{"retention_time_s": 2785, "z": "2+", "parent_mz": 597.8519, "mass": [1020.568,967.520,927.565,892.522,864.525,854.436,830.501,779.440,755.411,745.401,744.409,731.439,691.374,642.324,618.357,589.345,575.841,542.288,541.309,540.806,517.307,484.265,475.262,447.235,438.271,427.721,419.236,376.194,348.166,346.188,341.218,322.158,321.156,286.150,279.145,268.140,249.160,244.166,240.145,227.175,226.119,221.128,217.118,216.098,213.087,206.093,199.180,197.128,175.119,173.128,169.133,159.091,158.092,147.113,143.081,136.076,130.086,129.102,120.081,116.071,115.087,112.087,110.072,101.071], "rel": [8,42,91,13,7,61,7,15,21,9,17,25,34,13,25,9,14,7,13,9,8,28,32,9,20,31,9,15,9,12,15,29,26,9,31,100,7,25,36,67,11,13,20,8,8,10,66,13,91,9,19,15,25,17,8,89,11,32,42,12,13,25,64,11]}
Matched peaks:
101.071: Imm-Q
112.087: Imm-R-NH3
158.092: y1-NH3+
175.119: y1+
240.145: a2+
268.140: b2+
286.150: y2-NH3+
348.166: b3-NH3+
447.235: b4-NH3+
517.307: y4+
618.357: y5+
731.439: y6+
779.440: b7+
830.501: y7+
864.525: a8+
892.522: b8+
927.565: y8+
Peptide call: (pyro)-QRPVLTTLQR [high]
Theoretical neutral mass: 1193.6881 Da | Precursor error: +1.0 ppm | Explained intensity: 32% | Bond coverage: 8 of 9 | Protein: CD2 antigen cytoplasmic tail-binding protein 2 homolog (holn1, Q9VKV5) | Species: Drosophila melanogaster | Measured neutral mass: 1193.689 Da | Order not fixed by the main ion series: Q1-R2

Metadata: The sample under study is from Drosophila melanogaster. Peptides were generated by digestion with trypsin. Mass spectrometer Q Exactive, fragmentation HCD.